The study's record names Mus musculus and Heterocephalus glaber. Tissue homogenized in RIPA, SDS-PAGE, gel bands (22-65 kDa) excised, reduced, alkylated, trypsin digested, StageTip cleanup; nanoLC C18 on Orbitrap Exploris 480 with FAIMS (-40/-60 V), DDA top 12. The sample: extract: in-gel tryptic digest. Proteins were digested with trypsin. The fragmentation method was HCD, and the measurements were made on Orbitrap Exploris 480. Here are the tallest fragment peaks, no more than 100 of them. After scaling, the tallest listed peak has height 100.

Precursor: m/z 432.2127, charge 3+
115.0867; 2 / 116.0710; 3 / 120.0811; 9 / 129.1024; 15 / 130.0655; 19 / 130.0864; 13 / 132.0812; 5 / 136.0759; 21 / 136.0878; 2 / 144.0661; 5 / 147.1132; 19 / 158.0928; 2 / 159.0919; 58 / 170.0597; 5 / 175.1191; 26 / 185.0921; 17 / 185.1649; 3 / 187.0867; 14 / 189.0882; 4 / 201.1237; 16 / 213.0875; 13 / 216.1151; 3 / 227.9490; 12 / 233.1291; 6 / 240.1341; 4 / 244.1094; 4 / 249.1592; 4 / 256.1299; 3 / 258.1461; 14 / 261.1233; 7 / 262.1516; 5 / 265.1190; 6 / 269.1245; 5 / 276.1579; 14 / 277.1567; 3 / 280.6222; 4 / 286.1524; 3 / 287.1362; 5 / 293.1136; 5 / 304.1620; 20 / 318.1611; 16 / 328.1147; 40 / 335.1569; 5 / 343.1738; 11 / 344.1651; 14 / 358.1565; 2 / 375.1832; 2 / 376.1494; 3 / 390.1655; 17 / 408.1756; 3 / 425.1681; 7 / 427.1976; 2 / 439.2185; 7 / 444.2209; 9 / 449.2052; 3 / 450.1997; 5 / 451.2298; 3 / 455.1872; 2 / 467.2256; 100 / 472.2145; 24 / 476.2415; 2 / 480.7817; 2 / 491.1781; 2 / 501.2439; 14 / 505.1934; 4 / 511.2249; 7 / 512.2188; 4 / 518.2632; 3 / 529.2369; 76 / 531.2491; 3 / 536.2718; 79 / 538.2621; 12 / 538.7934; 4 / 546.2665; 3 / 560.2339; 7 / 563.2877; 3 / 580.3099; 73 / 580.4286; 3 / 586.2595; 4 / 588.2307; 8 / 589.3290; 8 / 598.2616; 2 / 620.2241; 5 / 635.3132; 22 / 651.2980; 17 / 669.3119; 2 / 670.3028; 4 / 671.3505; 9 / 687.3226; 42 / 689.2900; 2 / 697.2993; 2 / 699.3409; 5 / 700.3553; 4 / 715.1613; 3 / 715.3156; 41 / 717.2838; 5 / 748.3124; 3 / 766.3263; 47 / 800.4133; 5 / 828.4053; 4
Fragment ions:
m/z 136.0759: imm Y
m/z 158.0928: y1-NH3
m/z 159.0919: imm W
m/z 175.1191: y1
m/z 216.1151: internal-GW-CO
m/z 244.1094: internal-GW
m/z 249.1592: internal-LY-CO
m/z 265.1190: b5^2
m/z 277.1567: internal-LY
m/z 286.1524: y2-H2O
m/z 287.1362: y2-NH3
m/z 293.1136: internal-YE
m/z 304.1620: y2
m/z 343.1738: b3
m/z 375.1832: y5-NH3^2
m/z 444.2209: a4
m/z 450.1997: y3-NH3
m/z 455.1872: b4-NH3
m/z 467.2256: y3
m/z 472.2145: b4
m/z 501.2439: a5
m/z 511.2249: b5-H2O
m/z 529.2369: b5
m/z 563.2877: y4-NH3
m/z 580.3099: y4
m/z 687.3226: a6
m/z 697.2993: b6-H2O
m/z 715.3156: b6
m/z 828.4053: b7
Sequence: RGEEGWLYER (confident, 99%)
PTMs: none; Chemical formula: C57H83N17O18; Theoretical neutral mass: 1293.6102 Da; Mass error: +4.7 ppm; Matched intensity: 47%; Cleavages seen: 7 of 9; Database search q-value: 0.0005; Precursor neutral mass: 1293.616 Da; Order taken from the database: R1-E3